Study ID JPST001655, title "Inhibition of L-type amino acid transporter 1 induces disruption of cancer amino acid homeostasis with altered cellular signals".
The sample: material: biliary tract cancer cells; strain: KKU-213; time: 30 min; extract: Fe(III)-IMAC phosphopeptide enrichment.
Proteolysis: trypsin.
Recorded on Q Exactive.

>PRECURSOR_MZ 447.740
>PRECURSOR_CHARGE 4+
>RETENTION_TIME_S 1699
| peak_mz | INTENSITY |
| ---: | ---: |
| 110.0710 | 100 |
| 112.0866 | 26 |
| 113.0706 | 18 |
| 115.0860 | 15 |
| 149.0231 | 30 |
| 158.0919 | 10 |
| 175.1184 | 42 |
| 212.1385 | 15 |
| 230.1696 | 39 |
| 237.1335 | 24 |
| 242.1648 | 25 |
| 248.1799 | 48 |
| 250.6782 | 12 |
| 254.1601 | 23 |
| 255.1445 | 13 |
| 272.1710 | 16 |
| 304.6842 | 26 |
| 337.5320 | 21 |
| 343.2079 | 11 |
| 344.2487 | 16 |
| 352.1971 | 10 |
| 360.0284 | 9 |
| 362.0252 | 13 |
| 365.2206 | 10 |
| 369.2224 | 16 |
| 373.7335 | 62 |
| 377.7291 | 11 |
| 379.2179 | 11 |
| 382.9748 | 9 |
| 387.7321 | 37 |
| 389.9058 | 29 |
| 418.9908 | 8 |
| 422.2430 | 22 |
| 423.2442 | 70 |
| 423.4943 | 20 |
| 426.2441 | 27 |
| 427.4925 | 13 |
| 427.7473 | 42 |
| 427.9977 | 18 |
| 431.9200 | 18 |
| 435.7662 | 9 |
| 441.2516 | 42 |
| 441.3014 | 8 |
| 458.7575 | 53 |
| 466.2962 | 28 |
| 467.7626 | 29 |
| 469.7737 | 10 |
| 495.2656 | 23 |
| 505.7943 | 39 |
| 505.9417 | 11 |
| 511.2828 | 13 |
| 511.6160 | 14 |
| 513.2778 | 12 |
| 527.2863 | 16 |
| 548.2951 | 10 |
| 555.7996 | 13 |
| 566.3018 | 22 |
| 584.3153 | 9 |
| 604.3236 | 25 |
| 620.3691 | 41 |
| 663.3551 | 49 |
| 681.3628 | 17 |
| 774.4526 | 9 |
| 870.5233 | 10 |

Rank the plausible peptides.
  [+229.1629]-PRPGHPRPAS[+79.9663]GPPR	almost certain

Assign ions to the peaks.
imm H (110.0710), prec-H3PO4++++ (423.2442), y9-H3PO4++ (458.7575), y7-H3PO4 (663.3551), y1 (175.1184), b6-NH3++ (427.7473), b4-NH3 (620.3691), b7-NH3++ (505.7943), tag ion (230.1696), b5++ (387.7321), b2-NH3 (466.2962), y4 (426.2441), imm R-NH3 (112.0866), y12-H3PO4++ (604.3236), b2++ (242.1648), y5-H3PO4 (495.2656), y2-H2O (254.1601), y6-H3PO4 (566.3018), prec-H3PO4++++ 13C (423.4943), y2 (272.1710), y10-H3PO4++ (527.2863), y3 (369.2224), y2-NH3 (255.1445), y11-H3PO4++ (555.7996), b7+++ (343.2079), b5-NH3++ (379.2179), y1-NH3 (158.0919), y3-NH3 (352.1971), b5 (774.4526)

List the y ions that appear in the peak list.
y1, y2, y3 and y4.

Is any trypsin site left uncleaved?
None present.

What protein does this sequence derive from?
Keratinocyte differentiation factor 1 (KDF1, Q8NAX2), residues 2 to 15.

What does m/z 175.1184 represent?
Ion: y1. m/z: 175.1184. Corresponds to the last residue (R), charge 1+.